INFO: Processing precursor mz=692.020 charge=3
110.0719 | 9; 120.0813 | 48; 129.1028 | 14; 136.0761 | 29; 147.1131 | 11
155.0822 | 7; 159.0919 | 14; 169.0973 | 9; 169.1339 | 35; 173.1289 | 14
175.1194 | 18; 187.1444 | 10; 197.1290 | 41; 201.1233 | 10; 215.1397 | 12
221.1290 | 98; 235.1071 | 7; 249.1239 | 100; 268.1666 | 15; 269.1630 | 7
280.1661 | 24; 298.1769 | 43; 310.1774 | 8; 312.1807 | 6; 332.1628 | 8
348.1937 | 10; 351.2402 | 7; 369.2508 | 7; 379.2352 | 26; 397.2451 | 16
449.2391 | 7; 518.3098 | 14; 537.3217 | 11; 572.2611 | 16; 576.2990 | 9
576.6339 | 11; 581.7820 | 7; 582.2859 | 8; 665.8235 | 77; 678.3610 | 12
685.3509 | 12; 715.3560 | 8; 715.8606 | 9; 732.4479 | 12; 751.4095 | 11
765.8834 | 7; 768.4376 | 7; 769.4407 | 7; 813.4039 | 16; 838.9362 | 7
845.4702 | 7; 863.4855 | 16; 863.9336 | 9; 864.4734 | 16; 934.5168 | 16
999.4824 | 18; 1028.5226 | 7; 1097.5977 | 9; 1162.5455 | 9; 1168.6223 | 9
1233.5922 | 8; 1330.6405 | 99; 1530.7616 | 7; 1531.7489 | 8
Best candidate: TFVPVTVPAYWQIHMER
Probability: 0.90
PTMs: none
Molecular formula: C98H144N24O24S
Calculated mass: 2073.0506 Da
Explained intensity: 75%
Bond coverage: 12 of 16
Protein match: Napsin-A (NAPSA, O96009)
Location: 248-264
Precursor neutral mass: 2073.038 Da
Order not fixed by the main ion series: T1-F2, P4-V5, H14-E16
Annotation: 249.1239 (b2); 1330.6405 (y10); 221.1290 (a2); 665.8235 (y10++); 120.0813 (F immonium); 298.1769 (int(PVT)); 197.1290 (int(VP)); 169.1339 (int(VP-CO)); 136.0761 (Y immonium); 280.1661 (int(PVT-H2O)); 999.4824 (y7); 175.1194 (y1); 397.2451 (int(VPVT)); 572.2611 (y4); 813.4039 (y6); 268.1666 (int(VPA)); 173.1289 (int(VT-CO)); 159.0919 (W immonium); 685.3509 (y5); 576.6339 (y14+++ M+1); 201.1233 (int(VT)); 348.1937 (b3); 1162.5455 (y8); 576.2990 (y14+++); 110.0719 (H immonium); 715.8606 (y11++ M+1); 863.9336 (y14++); 169.0973 (int(PA)); 582.2859 (y8++ M+1); 1233.5922 (y9); 715.3560 (y11++); 332.1628 (int(PAY)); 235.1071 (int(AY)); 581.7820 (y8++); 765.8834 (y12++); 1530.7616 (y12)

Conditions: Material from Homo sapiens was analysed. Acquired with HCD fragmentation.